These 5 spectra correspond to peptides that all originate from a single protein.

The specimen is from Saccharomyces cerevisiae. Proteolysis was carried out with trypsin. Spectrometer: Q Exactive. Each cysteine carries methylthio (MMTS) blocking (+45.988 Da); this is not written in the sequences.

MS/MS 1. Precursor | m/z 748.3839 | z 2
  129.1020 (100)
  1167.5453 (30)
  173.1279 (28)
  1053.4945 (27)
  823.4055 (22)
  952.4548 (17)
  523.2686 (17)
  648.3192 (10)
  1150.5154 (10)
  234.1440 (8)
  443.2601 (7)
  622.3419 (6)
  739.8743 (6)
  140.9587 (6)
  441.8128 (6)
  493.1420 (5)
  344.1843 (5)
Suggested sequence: SLKNTESNVSTTSK [99%]
Fragment matches:
129.1020 y1-H2O
173.1279 a2
234.1440 y2
443.2601 b4
523.2686 y5
622.3419 y6
648.3192 y12++
739.8743 prec-NH3++
823.4055 y8
952.4548 y9
1053.4945 y10
1150.5154 y11-NH3
1167.5453 y11

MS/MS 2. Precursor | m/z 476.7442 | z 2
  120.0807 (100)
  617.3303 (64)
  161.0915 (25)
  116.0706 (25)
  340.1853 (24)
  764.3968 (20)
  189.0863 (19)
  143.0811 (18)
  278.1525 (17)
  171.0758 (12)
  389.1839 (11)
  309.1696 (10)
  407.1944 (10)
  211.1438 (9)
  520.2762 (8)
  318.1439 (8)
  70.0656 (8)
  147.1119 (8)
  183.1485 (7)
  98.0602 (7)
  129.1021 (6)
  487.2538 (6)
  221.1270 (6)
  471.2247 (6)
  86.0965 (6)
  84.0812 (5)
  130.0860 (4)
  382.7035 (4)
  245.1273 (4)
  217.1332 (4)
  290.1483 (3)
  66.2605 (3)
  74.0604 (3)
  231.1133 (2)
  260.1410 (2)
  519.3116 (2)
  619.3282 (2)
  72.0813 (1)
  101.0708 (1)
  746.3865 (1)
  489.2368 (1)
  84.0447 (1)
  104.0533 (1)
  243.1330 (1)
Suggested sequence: STFPLEMK [99%]
Fragment matches:
70.0656 immonium P
74.0604 immonium T
84.0447 immonium E-H2O
84.0812 immonium K-NH3
86.0965 immonium L/I
104.0533 immonium M
120.0807 immonium F
129.1021 y1-H2O
130.0860 y1-NH3
147.1119 y1
161.0915 a2
171.0758 b2-H2O
183.1485 PL-CO internal
189.0863 b2
211.1438 PL internal
217.1332 FP-CO internal
243.1330 LE internal
245.1273 FP internal
260.1410 y2-H2O
278.1525 y2
309.1696 y5++
318.1439 b3-H2O
340.1853 PLE internal
382.7035 y6++
389.1839 y3-H2O
407.1944 y3
471.2247 PLEM internal
487.2538 FPLE internal
520.2762 y4
617.3303 y5
746.3865 y6-H2O
764.3968 y6

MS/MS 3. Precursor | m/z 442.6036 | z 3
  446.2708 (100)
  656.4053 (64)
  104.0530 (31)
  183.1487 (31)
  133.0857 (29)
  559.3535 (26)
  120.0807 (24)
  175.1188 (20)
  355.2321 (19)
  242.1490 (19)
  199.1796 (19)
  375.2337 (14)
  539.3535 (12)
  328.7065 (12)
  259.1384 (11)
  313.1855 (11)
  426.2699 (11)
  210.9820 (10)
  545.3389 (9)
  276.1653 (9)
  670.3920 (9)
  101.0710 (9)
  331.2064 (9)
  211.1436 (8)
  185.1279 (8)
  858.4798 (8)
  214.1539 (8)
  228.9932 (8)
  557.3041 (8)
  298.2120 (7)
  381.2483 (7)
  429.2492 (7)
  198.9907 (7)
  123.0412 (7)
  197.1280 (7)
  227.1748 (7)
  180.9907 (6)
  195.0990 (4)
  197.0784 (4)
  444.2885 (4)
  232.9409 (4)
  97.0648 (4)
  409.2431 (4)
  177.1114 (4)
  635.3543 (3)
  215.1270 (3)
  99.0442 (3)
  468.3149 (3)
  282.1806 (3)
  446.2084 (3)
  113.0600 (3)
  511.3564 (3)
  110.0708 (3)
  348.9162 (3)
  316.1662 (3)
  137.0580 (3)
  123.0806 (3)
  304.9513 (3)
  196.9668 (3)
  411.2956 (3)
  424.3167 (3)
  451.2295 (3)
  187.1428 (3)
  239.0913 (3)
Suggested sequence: LLQLAMPIAVTR [99%]
Fragment matches:
101.0710 immonium Q
104.0530 immonium M
175.1188 y1
183.1487 PI-CO internal
185.1279 LA internal
199.1796 a2
211.1436 PI internal
214.1539 LQ-CO internal
215.1270 y4-NH3++
227.1748 b2
242.1490 LQ internal
259.1384 y2-NH3
276.1653 y2
282.1806 PIA internal
313.1855 QLA internal
316.1662 LAM internal
328.7065 y6++
355.2321 b3
375.2337 y3
381.2483 PIAV internal
426.2699 LQLA internal
446.2708 y4
468.3149 b4
511.3564 a5
539.3535 b5
559.3535 y5
656.4053 y6
670.3920 b6
858.4798 y8

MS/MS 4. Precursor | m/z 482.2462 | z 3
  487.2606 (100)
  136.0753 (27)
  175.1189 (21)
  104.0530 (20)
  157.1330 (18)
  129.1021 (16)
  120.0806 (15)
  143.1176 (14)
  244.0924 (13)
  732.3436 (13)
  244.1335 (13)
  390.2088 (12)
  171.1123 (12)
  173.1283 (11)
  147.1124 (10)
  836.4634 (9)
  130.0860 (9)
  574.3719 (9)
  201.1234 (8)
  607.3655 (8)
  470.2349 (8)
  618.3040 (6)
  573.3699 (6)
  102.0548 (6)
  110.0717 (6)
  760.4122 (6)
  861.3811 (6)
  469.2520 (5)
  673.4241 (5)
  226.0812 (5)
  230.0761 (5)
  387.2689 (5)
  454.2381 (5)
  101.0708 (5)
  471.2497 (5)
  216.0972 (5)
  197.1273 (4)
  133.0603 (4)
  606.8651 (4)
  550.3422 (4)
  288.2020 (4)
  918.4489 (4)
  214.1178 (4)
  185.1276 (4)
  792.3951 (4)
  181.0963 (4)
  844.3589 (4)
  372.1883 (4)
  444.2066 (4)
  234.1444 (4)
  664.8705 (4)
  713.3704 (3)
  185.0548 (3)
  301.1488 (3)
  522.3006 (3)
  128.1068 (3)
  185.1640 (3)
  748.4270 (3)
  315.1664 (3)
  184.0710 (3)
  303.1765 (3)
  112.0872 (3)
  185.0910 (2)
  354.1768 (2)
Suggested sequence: VAVNSLENMPSQR [99%]
Fragment matches:
101.0708 immonium Q
102.0548 immonium E
104.0530 immonium M
112.0872 immonium R-NH3
143.1176 a2
171.1123 b2
173.1283 SL-CO internal
175.1189 y1
185.0910 PS internal
201.1234 SL internal
214.1178 VN internal
216.0972 SQ internal
226.0812 EN-H2O internal
244.0924 EN internal
244.1335 y4++
301.1488 VNS internal
303.1765 y2
315.1664 NSL internal
372.1883 AVNS internal
390.2088 y3
444.2066 NSLE internal
469.2520 y4-H2O
470.2349 y4-NH3
471.2497 b5
487.2606 y4
618.3040 y5
732.3436 y6
844.3589 y7-NH3
861.3811 y7

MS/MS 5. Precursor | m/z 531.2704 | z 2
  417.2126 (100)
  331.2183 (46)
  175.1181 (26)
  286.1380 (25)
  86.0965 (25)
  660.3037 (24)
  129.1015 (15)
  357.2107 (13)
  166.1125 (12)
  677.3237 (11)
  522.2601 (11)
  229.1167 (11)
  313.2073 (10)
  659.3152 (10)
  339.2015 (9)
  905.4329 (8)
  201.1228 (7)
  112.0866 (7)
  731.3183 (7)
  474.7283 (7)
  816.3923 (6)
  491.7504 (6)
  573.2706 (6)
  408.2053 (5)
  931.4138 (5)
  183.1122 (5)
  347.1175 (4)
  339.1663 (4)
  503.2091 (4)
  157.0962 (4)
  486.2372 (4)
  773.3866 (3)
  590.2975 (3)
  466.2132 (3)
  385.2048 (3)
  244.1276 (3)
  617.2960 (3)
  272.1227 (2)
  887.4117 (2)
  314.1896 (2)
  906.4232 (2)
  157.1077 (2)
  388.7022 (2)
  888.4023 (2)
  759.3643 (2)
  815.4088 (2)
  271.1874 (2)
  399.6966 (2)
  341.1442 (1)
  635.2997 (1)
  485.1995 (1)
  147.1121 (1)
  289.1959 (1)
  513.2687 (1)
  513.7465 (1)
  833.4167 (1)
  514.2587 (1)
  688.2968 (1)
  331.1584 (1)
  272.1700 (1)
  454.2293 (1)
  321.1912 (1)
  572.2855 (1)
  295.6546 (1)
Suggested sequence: LDGVSSGDRR [99%]
Fragment matches:
86.0965 immonium L/I
112.0866 immonium R-NH3
129.1015 GV-CO internal
157.0962 GV internal
157.1077 y1-H2O
175.1181 y1
201.1228 a2
229.1167 b2
244.1276 GVS internal
272.1227 DGV internal
286.1380 b3
295.6546 y5++
313.2073 y2-H2O
314.1896 y2-NH3
331.1584 GVSS internal
331.2183 y2
339.1663 y6++
347.1175 SSGD internal
357.2107 a4
385.2048 b4
388.7022 y7++
408.2053 y8-H2O++
417.2126 y8++
454.2293 b5-H2O
466.2132 y9-NH3++
474.7283 y9++
486.2372 y4-NH3
522.2601 prec-H2O++
572.2855 y5-H2O
573.2706 y5-NH3
590.2975 y5
659.3152 y6-H2O
660.3037 y6-NH3
677.3237 y6
731.3183 b8
759.3643 y7-NH3
815.4088 y8-H2O
816.3923 y8-NH3
833.4167 y8
887.4117 b9
931.4138 y9-NH3

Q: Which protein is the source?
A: Protein LDB19 (LDB19, Q12502).

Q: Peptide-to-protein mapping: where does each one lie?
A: SLKNTESNVSTTSK (73-86), LLQLAMPIAVTR (257-268), STFPLEMK (301-308), LDGVSSGDRR (309-318), VAVNSLENMPSQR (380-392).

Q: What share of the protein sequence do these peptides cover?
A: Coverage by residue: 57 of 818 (7%).